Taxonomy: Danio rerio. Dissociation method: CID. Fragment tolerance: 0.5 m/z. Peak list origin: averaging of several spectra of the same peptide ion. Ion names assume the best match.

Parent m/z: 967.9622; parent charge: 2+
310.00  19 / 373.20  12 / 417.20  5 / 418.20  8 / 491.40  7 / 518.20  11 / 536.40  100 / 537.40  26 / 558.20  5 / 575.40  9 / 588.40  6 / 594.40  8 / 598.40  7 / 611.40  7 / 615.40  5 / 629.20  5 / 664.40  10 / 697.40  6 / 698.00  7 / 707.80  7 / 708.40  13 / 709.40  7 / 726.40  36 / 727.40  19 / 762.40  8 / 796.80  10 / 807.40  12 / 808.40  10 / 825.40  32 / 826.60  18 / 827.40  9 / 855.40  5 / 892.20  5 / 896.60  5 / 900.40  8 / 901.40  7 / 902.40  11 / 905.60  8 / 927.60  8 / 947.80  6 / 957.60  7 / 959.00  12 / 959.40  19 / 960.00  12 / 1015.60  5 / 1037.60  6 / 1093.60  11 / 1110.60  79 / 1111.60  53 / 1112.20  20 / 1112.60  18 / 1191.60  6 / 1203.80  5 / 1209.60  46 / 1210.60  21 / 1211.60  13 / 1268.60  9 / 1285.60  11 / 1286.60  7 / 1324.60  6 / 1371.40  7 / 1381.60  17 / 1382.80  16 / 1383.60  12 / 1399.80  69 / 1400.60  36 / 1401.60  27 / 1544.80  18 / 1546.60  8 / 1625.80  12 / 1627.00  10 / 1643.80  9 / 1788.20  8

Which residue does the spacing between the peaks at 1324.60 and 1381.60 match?
The distance between the peaks is 57.00, which fits the residue mass of glycine (G), 57.02.

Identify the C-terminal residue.
Lysine, i.e. K.

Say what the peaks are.
  310.00 y2
  536.40 y4
  1110.60 y9
  1209.60 y10
  1324.60 y11
  1381.60 y12
  1544.80 y13
  1643.80 y14
  611.40 b5
  726.40 b6
  825.40 b7
  1399.80 b12
  1625.80 b14
  1093.60 y9-NH3
  1191.60 y10-H2O
  373.20 b3-H2O
  594.40 b5-NH3
  708.40 b6-H2O
  807.40 b7-H2O
  905.60 b8-NH3
  959.00 parent-H2O++
  727.40 b6 M+1
  826.60 b7 M+1
  1111.60 y9 M+1
  1210.60 y10 M+1
  1627.00 b14 M+1

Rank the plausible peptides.
KYVYGDVPNTFDPEYK (99%)

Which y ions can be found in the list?
y2, y4, y9, y10, y11, y12, y13 and y14.

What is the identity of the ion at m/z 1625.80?
At m/z 1625.80 the ion is b14, which denotes the first 14 residues (KYVYGDVPNTFDPE), charge 1+.

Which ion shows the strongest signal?
m/z 536.40 represents y4, namely the last 4 residues (PEYK), charge 1+.